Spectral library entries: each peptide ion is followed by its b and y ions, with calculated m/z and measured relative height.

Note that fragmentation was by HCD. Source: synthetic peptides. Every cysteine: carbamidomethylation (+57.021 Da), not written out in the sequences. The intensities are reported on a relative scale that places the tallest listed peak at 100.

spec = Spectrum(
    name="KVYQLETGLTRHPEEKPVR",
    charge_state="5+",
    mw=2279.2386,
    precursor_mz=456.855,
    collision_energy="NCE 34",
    mz_values=np.array([991.532, 854.473, 824.942, 761.419, 760.421, 757.420, 709.897, 681.386, 632.377, 628.378, 624.844, 587.992, 574.320, 550.297, 519.293, 507.283, 499.335, 496.270, 473.600, 454.593, 427.740, 416.898, 391.234, 371.240, 314.692, 285.496, 274.187, 228.171, 186.124, 175.119]),
    intensity_values=np.array([6, 26, 11, 10, 38, 28, 50, 19, 13, 48, 37, 6, 10, 23, 36, 91, 32, 9, 32, 7, 100, 4, 26, 72, 6, 11, 8, 12, 10, 60]),
    assignment=["y8", "y7", "y14^2", "b6", "y13^2", "y6", "y12^2", "y11^2", "b5", "y5", "y10^2", "y15^3", "y9^2", "y14^3", "b4", "y13^3", "y4", "y8^2", "y12^3", "y11^3", "y7^2", "y10^3", "b3", "y3", "y5^2", "y7^3", "y2", "b2", "y3^2", "y1"]
)

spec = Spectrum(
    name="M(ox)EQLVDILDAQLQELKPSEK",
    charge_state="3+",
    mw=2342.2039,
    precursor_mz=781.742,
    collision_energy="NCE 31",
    mz_values=np.array([1498.811, 1385.727, 1270.700, 1199.663, 1071.604, 1034.070, 958.520, 942.493, 913.499, 845.407, 830.462, 749.909, 701.419, 693.367, 635.854, 617.296, 600.335, 588.335, 536.306, 518.228, 460.240, 405.144, 363.187, 277.085, 276.155, 147.113]),
    intensity_values=np.array([3, 11, 11, 8, 21, 8, 25, 4, 38, 8, 20, 17, 16, 13, 13, 5, 5, 25, 7, 27, 100, 10, 4, 11, 5, 13]),
    assignment=["y13", "y12", "y11", "y10", "y9", "y18^2", "y8", "b16^2", "y16^2", "b7", "y7", "y13^2", "y6", "y12^2", "y11^2", "b5", "y10^2", "y5", "y9^2", "b4", "y4", "b3", "y3", "b2", "y2", "y1"]
)

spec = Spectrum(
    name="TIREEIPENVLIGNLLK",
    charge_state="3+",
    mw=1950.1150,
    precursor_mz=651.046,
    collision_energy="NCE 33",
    mz_values=np.array([1294.700, 1209.720, 1181.616, 1112.667, 1082.548, 983.625, 968.505, 869.582, 846.470, 770.513, 742.409, 657.429, 647.854, 629.325, 605.364, 591.312, 544.345, 541.777, 500.283, 487.324, 484.756, 420.235, 385.760, 373.281, 371.708, 371.240, 315.166, 260.197, 215.139, 187.144, 186.124, 147.113]),
    intensity_values=np.array([4, 3, 13, 3, 41, 13, 25, 10, 1, 74, 100, 62, 2, 40, 11, 26, 51, 14, 2, 5, 4, 8, 1, 3, 1, 2, 1, 9, 3, 4, 6, 7]),
    assignment=["b11", "y11", "b10", "y10", "b9", "y9", "b8", "y8", "b15^2", "y7", "b6", "y6", "b11^2", "b5", "y11^2", "b10^2", "y5", "b9^2", "b4", "y4", "b8^2", "b7^2", "y7^2", "y3", "b6^2", "b3", "b5^2", "y2", "b2", "y3^2", "b3^2", "y1"]
)

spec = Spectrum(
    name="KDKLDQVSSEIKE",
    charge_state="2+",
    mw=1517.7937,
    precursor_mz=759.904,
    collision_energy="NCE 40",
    mz_values=np.array([1130.569, 1001.526, 827.462, 728.394, 692.346, 600.335, 485.308, 389.239, 372.224, 276.155, 244.129, 148.060]),
    intensity_values=np.array([18, 10, 18, 14, 12, 23, 11, 13, 22, 100, 32, 13]),
    assignment=["b10", "b9", "b7", "b6", "y6", "b5", "b4", "y3", "b3", "y2", "b2", "y1"]
)

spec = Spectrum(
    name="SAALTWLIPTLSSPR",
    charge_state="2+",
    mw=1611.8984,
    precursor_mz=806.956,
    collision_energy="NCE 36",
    mz_values=np.array([1270.715, 1169.668, 983.588, 870.504, 757.420, 743.409, 660.367, 630.325, 446.236, 444.245, 343.198, 272.172, 230.114, 175.119, 159.076]),
    intensity_values=np.array([27, 36, 46, 50, 100, 4, 4, 4, 3, 5, 5, 11, 40, 4, 20]),
    assignment=["y11", "y10", "y9", "y8", "y7", "b7", "y6", "b6", "y4", "b5", "b4", "y2", "b3", "y1", "b2"]
)

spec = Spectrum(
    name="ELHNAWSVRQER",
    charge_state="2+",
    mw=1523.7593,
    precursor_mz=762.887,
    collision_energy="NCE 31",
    mz_values=np.array([1350.655, 1221.612, 1145.581, 1093.554, 1031.538, 960.501, 774.422, 751.352, 698.366, 675.831, 641.824, 588.321, 573.294, 565.273, 516.273, 494.236, 432.220, 380.193, 304.162, 175.119]),
    intensity_values=np.array([42, 5, 11, 9, 10, 7, 8, 9, 100, 9, 58, 9, 9, 24, 4, 18, 19, 48, 8, 74]),
    assignment=["b11", "b10", "y9", "b9", "y8", "y7", "y6", "b6", "y11^2", "b11^2", "y10^2", "y4", "y9^2", "b5", "y8^2", "b4", "y3", "b3", "y2", "y1"]
)

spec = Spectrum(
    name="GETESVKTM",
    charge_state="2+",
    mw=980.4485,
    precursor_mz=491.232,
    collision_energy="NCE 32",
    mz_values=np.array([832.405, 795.392, 694.344, 565.301, 478.269, 398.199, 379.201, 288.119, 251.106, 187.071, 150.058]),
    intensity_values=np.array([10, 39, 29, 100, 24, 9, 83, 23, 42, 93, 43]),
    assignment=["b8", "y7", "y6", "y5", "y4", "y7^2", "y3", "b3", "y2", "b2", "y1"]
)